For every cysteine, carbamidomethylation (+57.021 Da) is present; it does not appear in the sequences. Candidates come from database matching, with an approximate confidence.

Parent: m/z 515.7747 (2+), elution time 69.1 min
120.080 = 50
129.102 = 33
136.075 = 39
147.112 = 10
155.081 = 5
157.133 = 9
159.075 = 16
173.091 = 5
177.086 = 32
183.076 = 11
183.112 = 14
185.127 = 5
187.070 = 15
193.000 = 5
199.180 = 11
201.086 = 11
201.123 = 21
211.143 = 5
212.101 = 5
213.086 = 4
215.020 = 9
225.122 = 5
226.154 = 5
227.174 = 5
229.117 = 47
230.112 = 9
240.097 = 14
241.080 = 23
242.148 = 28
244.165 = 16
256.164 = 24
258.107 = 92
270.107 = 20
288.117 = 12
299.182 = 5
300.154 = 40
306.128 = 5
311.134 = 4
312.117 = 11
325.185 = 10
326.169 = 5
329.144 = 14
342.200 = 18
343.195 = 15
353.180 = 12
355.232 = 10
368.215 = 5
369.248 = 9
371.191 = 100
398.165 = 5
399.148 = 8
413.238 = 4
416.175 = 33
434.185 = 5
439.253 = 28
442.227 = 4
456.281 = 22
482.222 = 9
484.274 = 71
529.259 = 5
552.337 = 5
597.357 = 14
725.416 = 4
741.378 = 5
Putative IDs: {"LDAALLQEAS": 0.99}
Elemental formula: C44H75N11O17
Monoisotopic mass: 1029.5342 Da
Precursor error: +0.6 ppm
Intensity explained: 55%
Cleavages seen: 7 of 9
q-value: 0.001
Source protein: Dolichyl-diphosphooligosaccharide--protein glycosyltransferase subunit SWP1 (SWP1, Q02795)
Species: Saccharomyces cerevisiae
Neutral mass: 1029.535 Da
Order taken from the database: L1-D2, A9-S10
What each peak is:
120.080 = 50 "?"
129.102 = 33 "?"
136.075 = 39 "?"
147.112 = 10 "?"
155.081 = 5 "?"
157.133 = 9 "?"
159.075 = 16 "y2-H2O"
173.091 = 5 "?"
177.086 = 32 "y2"
183.076 = 11 "?"
183.112 = 14 "?"
185.127 = 5 "?"
187.070 = 15 "?"
193.000 = 5 "?"
199.180 = 11 "?"
201.086 = 11 "?"
201.123 = 21 "a2"
211.143 = 5 "?"
212.101 = 5 "?"
213.086 = 4 "?"
215.020 = 9 "?"
225.122 = 5 "?"
226.154 = 5 "?"
227.174 = 5 "?"
229.117 = 47 "b2"
230.112 = 9 "?"
240.097 = 14 "?"
241.080 = 23 "?"
242.148 = 28 "?"
244.165 = 16 "?"
256.164 = 24 "internal AAL"
258.107 = 92 "internal DAA"
270.107 = 20 "?"
288.117 = 12 "y3-H2O"
299.182 = 5 "?"
300.154 = 40 "b3"
306.128 = 5 "y3"
311.134 = 4 "internal QEA-H2O"
312.117 = 11 "?"
325.185 = 10 "?"
326.169 = 5 "?"
329.144 = 14 "internal QEA"
342.200 = 18 "?"
343.195 = 15 "a4"
353.180 = 12 "b4-H2O"
355.232 = 10 "internal LLQ"
368.215 = 5 "?"
369.248 = 9 "internal AALL"
371.191 = 100 "b4"
398.165 = 5 "?"
399.148 = 8 "?"
413.238 = 4 "?"
416.175 = 33 "y4-H2O"
434.185 = 5 "y4"
439.253 = 28 "?"
442.227 = 4 "internal LQEA"
456.281 = 22 "a5"
482.222 = 9 "?"
484.274 = 71 "b5"
529.259 = 5 "y5-H2O"
552.337 = 5 "?"
597.357 = 14 "b6"
725.416 = 4 "b7"
741.378 = 5 "?"

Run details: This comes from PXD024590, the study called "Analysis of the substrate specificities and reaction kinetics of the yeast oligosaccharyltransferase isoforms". The sample was prepared from Saccharomyces cerevisiae. Experimental condition: strain: BY4742 derivative; material: purified oligosaccharyltransferase complex; genotype: OST3 complex only (ost6 deletion, OST3 overexpression, OST4-1D4 tag); extract: tryptic peptides, EndoH deglycosylated. The proteins were cleaved with trypsin. These are HCD spectra acquired on Q Exactive.